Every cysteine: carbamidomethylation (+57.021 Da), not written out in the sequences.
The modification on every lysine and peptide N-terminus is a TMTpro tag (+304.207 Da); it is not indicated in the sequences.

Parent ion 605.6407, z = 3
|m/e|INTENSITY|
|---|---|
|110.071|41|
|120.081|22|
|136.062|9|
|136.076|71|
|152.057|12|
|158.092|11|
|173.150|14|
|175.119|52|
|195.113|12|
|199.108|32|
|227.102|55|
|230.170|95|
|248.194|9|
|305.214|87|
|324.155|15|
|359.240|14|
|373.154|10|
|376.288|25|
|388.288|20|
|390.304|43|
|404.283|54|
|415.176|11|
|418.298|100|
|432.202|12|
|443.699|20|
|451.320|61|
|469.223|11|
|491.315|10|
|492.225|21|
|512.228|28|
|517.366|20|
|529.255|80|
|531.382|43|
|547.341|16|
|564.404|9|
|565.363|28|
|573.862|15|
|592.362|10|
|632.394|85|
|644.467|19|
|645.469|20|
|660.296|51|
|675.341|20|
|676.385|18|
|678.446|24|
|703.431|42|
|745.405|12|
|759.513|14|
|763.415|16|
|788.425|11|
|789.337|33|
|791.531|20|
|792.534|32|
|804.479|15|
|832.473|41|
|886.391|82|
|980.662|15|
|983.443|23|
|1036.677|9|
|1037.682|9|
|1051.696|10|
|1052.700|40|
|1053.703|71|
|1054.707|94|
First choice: VLDAEPPEMPPCR [99%]
PTMs: only the fixed ones | Formula: C72[13C]7H128N18[15N]2O24S2 | Error: -1.4 ppm | Explained intensity: 40% | Taxon: Homo sapiens | Neutral mass: 1813.900 Da | Order not fixed by the main ion series: P11-C12
Identified fragments:
- y1-NH3, 158.092
- y1, 175.119
- whole tag, 305.214
- EPP internal, 324.155
- a1, 376.288
- b1, 404.283
- y3-NH3, 415.176
- y3, 432.202
- y7 2+, 443.699
- y8 2+, 492.225
- y4-NH3, 512.228
- b2, 517.366
- y4, 529.255
- b3, 632.394
- y5, 660.296
- b4, 703.431
- y6, 789.337
- a5, 804.479
- b5, 832.473
- y7, 886.391
- y8, 983.443

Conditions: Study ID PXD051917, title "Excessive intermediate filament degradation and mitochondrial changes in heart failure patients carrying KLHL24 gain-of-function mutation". Sample source (organism): Homo sapiens. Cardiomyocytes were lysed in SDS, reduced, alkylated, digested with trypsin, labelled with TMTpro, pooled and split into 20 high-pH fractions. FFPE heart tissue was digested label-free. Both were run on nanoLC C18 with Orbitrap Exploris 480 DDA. Proteolysis was carried out with trypsin. Instrument: Orbitrap Exploris 480, HCD.